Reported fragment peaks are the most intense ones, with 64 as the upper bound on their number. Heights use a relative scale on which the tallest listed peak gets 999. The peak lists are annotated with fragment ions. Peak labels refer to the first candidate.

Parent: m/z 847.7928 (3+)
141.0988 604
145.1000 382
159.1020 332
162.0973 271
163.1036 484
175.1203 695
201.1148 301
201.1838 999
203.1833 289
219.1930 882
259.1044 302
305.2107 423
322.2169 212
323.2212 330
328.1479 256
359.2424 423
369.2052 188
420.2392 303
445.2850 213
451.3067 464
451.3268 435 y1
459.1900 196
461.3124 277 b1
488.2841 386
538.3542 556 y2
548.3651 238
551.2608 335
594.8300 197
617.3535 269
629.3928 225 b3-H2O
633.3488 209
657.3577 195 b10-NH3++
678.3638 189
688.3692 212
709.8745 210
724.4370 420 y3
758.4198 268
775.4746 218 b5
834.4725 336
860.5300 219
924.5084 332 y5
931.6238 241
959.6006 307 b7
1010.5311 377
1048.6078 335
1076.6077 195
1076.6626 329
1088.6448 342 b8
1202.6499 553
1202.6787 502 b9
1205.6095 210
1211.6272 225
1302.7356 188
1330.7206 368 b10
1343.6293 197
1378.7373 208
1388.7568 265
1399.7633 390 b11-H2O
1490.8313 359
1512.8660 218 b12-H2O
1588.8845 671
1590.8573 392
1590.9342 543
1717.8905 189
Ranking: {"(itraq8)-RVSAGLAENQSLSEAWSK(itraq8)": "99%"}
Calculated mass: 2540.3808 Da
Mass error: -9.5 ppm
Bond coverage: 10 of 17
Order not fixed by the main ion series: V2-G5, L6-A7, S11-S13, E14-A15

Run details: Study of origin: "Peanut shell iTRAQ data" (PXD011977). This sample is of Arachis hypogaea origin. Digestion was done with trypsin. What were the spectra measured on? TripleTOF 5600.